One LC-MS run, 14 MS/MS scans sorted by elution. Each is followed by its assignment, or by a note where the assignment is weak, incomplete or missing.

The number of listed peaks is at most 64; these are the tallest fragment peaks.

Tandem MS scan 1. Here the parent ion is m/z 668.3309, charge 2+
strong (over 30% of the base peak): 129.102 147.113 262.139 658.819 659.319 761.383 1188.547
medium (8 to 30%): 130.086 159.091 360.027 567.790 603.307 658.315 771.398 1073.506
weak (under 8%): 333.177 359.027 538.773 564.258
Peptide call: EASRDVLGSSADK via the M+1 peak, 99%
Assignments: 147.11 (y(1)), 262.14 (y(2)), 333.18 (y(3)), 564.26 (y(6)), 567.79 (y(11)^2), 603.31 (y(12)^2), 658.32 (b(6)), 771.40 (b(7)), 1188.55 (b(12)), 129.10 (y(1)-H2O), 130.09 (y(1)-NH3), 658.82 (precursor-H2O^2), 659.32 (precursor-NH3^2)

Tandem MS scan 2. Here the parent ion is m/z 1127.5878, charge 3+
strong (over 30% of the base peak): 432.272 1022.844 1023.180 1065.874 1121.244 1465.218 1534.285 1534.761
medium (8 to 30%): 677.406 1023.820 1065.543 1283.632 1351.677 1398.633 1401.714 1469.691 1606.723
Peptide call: AIKHGAVLENVVINDAKHADYTDVSLTQNSR via the M+2 peak, 30%; AIKHGAVLENVVLDANKHADYTDVSLTQNSR via the M+2 peak, 25%
The evidence is split between these peptides.
Assignments (first sequence): 1283.63 (y(11)), 1398.63 (y(12)), 1469.69 (y(13)), 1606.72 (y(14)), 1351.68 (y(24)^2), 1465.22 (y(27)^2), 1022.84 (y(28)^3), 1065.54 (y(29)^3), 677.41 (b(7)), 432.27 (b(4)-H2O), 1121.24 (precursor-NH3^3), 1023.18 (y(28)^3 M+1), 1065.87 (y(29)^3 M+1)

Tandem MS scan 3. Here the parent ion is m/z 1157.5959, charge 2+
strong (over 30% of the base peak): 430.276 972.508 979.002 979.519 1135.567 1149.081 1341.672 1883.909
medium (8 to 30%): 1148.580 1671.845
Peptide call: LQDRVEVTWVDTTQPDALAR via the M+1 peak, 60%
Assignments: 430.28 (y(4)), 972.51 (y(9)), 979.00 (y(17)^2), 1341.67 (b(11)), 1671.85 (b(14)), 1883.91 (b(16)), 1148.58 (precursor-NH3^2), 1149.08 (precursor-NH3^2 M+1)

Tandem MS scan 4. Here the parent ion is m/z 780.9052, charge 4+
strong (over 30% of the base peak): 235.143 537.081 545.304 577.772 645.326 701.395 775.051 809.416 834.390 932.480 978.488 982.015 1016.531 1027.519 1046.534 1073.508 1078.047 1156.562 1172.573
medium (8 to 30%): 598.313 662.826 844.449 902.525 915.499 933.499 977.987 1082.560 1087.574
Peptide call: KPSPTSPNFAEVGQSVKKGDTLC[Carbamidomethyl]IVEAMK via the M+2 peak, 60%
Assignments: 932.48 (y(17)^2), 982.02 (y(18)^2), 1046.53 (y(19)^2), 598.31 (b(6)), 809.42 (b(8)), 1027.52 (b(10)), 1156.56 (b(11)), 933.50 (b(18)-NH3^2)

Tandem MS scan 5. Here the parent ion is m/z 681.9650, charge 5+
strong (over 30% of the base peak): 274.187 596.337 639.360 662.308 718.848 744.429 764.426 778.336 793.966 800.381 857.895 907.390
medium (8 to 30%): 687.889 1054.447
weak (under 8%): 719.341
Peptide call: IKGSVLVLHGASDPLVPKEQLPAFEDEMNAAK via the M+2 peak, 60%
Assignments: 778.34 (y(7)), 1054.45 (y(9)), 639.36 (b(13)^2), 687.89 (b(14)^2), 744.43 (b(15)^2), 793.97 (b(16)^2), 596.34 (internal PKEQL)

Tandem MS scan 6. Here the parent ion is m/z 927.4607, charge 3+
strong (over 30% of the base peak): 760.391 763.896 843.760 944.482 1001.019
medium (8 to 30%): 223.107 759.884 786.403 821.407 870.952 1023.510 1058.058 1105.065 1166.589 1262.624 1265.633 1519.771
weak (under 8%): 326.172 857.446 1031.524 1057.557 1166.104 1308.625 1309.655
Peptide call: SYPTGC[Carbamidomethyl]IIFVDPEVEANTGDRVIAR via the M+1 peak, 90%
Assignments: 763.90 (y(14)^2), 821.41 (y(15)^2), 870.95 (y(16)^2), 944.48 (y(17)^2), 1001.02 (y(18)^2), 1057.56 (y(19)^2), 1166.10 (y(21)^2), 843.76 (y(23)^3), 223.11 (a(2)), 326.17 (internal PEV), 1058.06 (y(19)^2 M+1)

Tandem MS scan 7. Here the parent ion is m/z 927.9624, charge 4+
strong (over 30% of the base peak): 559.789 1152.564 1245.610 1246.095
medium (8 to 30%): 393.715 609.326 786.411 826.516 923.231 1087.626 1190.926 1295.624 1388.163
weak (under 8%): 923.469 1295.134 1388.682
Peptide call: HGLLVEHFGQVGEGAVIRPPFYC[Carbamidomethyl]DYGYNISVGR via the M+2 peak, 60%
Assignments: 1152.56 (y(20)^2), 1245.61 (y(22)^2), 1295.13 (y(23)^2), 786.41 (b(7)), 393.72 (b(7)^2), 559.79 (b(10)^2), 609.33 (b(11)^2)

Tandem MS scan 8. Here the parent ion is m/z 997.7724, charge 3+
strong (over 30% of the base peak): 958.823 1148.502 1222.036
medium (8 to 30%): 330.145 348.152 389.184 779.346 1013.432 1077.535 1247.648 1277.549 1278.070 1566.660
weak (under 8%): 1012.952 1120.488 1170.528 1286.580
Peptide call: EAFAQFGDVIETDGSDHFMINNGSTMR via the M+2 peak, 50%; EAFAEFGDVIETDGSDHFMINNGSTMR via the M+1 peak, 35%
The evidence is split between these peptides.
Assignments (first sequence): 779.35 (y(7)), 1170.53 (y(10)), 1566.66 (y(14)), 1012.95 (y(18)^2), 1148.50 (y(21)^2), 1222.04 (y(22)^2), 348.15 (b(3)), 1277.55 (y(23)-NH3^2), 330.15 (b(3)-H2O)

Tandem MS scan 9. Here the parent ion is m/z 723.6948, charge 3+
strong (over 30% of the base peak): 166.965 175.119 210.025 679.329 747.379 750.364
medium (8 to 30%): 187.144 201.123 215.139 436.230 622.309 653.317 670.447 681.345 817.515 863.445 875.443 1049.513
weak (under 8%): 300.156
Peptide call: LTYQKQDELGELAGWFNR via the M+1 peak, 90%
Assignments: 175.12 (y(1)), 436.23 (y(3)), 622.31 (y(4)), 679.33 (y(5)), 750.36 (y(6)), 863.45 (y(7)), 1049.51 (y(9)), 215.14 (b(2)), 653.32 (b(11)^2), 187.14 (a(2)), 300.16 (internal ELG)

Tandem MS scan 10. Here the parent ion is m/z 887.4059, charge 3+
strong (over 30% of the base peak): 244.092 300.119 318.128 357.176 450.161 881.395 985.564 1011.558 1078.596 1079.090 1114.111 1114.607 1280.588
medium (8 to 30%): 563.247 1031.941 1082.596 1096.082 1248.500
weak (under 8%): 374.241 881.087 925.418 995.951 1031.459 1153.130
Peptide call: QPDGSIAGFDYDIGNALC[Carbamidomethyl]EEMKTK via the M+1 peak, 60%
Assignments: 925.42 (y(7)), 1280.59 (y(11)), 995.95 (y(17)^2), 1031.46 (y(18)^2), 1248.50 (b(12)-H2O), 881.40 (precursor-NH3^3)

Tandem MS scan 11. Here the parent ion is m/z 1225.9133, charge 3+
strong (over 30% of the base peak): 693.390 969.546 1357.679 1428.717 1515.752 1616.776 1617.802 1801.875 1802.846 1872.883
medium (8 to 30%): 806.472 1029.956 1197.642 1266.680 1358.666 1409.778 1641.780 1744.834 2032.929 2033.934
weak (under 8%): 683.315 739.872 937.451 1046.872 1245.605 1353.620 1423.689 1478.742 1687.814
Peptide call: LNQDKHLTDADNIYC[Carbamidomethyl]AGGATSAC[Carbamidomethyl]DLYIYLIER via the M+2 peak, 60%; LNQDKHLTDADNLYC[Carbamidomethyl]AGGATSAC[Carbamidomethyl]DLYIYLIER via the M+2 peak, 25%
Leucine and isoleucine cannot be told apart here.
Assignments (first sequence): 693.39 (y(5)), 806.47 (y(6)), 969.55 (y(7)), 1197.64 (y(9)), 1357.68 (y(10)), 1428.72 (y(11)), 1515.75 (y(12)), 1616.78 (y(13)), 1687.81 (y(14)), 1744.83 (y(15)), 1801.88 (y(16)), 2032.93 (y(18)), 683.32 (b(12)^2), 1478.74 (b(13)), 739.87 (b(13)^2), 1641.78 (b(14)), 1872.88 (b(16)), 1353.62 (y(24)-H2O^2), 2033.93 (y(18) M+1)

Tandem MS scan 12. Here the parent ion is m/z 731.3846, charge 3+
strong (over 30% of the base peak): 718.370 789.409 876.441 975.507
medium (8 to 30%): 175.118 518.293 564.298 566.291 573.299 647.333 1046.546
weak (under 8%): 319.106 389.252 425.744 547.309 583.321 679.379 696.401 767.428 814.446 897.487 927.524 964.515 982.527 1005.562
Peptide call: QNLNLLATNYAVSAAEETLR via the M+1 peak, 99%
Assignments: 175.12 (y(1)), 389.25 (y(3)), 518.29 (y(4)), 647.33 (y(5)), 718.37 (y(6)), 789.41 (y(7)), 876.44 (y(8)), 975.51 (y(9)), 1046.55 (y(10)), 583.32 (b(5)), 696.40 (b(6)), 982.53 (b(9)), 566.29 (b(5)-NH3), 679.38 (b(6)-NH3), 964.52 (b(9)-H2O)

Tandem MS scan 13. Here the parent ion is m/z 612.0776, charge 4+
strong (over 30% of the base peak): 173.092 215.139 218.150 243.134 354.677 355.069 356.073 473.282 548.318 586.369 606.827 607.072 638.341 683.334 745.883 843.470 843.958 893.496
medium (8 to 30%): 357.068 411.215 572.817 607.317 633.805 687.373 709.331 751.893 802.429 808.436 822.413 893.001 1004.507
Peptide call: QAFIEHLISQMTEAEKIGQLR via the M+3 peak, 90%
Assignments: 473.28 (y(4)), 586.37 (y(5)), 572.82 (y(10)^2), 638.34 (y(11)^2), 745.88 (y(13)^2), 802.43 (y(14)^2), 709.33 (b(6)-NH3), 354.68 (b(6)-H2O^2), 822.41 (b(7)-NH3), 411.22 (b(7)-H2O^2), 606.83 (precursor-H2O^4), 607.07 (precursor-NH3^4)

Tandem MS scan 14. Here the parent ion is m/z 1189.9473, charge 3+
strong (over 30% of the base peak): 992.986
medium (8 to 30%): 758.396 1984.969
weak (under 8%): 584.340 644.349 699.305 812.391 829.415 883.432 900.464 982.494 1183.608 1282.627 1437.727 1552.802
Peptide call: IQTLQPQDC[Carbamidomethyl]VVLAVPPQQFENM[Oxidation]LAANPVLC[Carbamidomethyl]R via the M+2 peak, 45%; IQTLQP[Oxidation]QDC[Carbamidomethyl]VVLAVPPQQFENMLAANPVLC[Carbamidomethyl]R via the M+2 peak, 10%
The fragments leave the site open.
Assignments (first sequence): 644.35 (y(5)), 758.40 (y(6)), 829.42 (y(7)), 900.46 (y(8)), 584.34 (b(5)), 1282.63 (b(11)), 812.39 (y(7)-NH3), 883.43 (y(8)-NH3), 1183.61 (precursor-NH3^3)

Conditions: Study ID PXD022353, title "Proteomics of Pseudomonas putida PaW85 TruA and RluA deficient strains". Species of origin: Pseudomonas putida KT2440. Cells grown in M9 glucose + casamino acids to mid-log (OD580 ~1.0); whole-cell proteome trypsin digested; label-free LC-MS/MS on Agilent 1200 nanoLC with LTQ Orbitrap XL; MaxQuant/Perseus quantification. Conditions of this sample: strain: PaW85 (KT2440 isogenic); material: whole cells; genotype: truA deletion; medium: M9 glucose + casamino acids; time: mid-log phase. Digestion: trypsin. Run on LTQ Orbitrap XL.